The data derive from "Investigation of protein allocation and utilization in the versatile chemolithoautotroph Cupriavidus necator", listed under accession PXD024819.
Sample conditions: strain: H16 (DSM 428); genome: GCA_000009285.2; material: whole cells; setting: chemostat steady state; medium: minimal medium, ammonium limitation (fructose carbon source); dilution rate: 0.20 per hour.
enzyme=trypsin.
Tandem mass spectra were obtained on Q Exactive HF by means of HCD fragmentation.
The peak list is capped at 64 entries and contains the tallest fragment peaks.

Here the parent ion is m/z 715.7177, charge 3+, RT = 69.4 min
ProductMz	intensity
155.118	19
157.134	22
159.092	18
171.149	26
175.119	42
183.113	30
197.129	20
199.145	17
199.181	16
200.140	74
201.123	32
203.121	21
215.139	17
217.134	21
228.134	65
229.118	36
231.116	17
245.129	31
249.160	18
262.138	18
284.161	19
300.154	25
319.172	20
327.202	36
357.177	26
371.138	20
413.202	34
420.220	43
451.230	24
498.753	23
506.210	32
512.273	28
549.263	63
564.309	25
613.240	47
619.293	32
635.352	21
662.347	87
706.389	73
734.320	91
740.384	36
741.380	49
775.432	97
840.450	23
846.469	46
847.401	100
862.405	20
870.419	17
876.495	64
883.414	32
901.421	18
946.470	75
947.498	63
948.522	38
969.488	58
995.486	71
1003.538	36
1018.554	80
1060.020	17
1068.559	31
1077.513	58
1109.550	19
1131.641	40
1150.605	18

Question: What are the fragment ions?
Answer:
175.119	y1+
319.172	y3+
420.220	y4+
549.263	y5+
662.347	y6+
775.432	y7+
846.469	y8+
1018.554	y10+
1131.641	y11+
228.134	b2+
357.177	b3+
901.421	b9+
883.414	b9-H2O+
200.140	a2+

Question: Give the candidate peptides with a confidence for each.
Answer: NLEEGGSLTIIATALIETGSR - almost certain, 99%

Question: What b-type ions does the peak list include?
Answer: b2, b3 and b9.

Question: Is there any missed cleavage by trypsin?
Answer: Count: 0.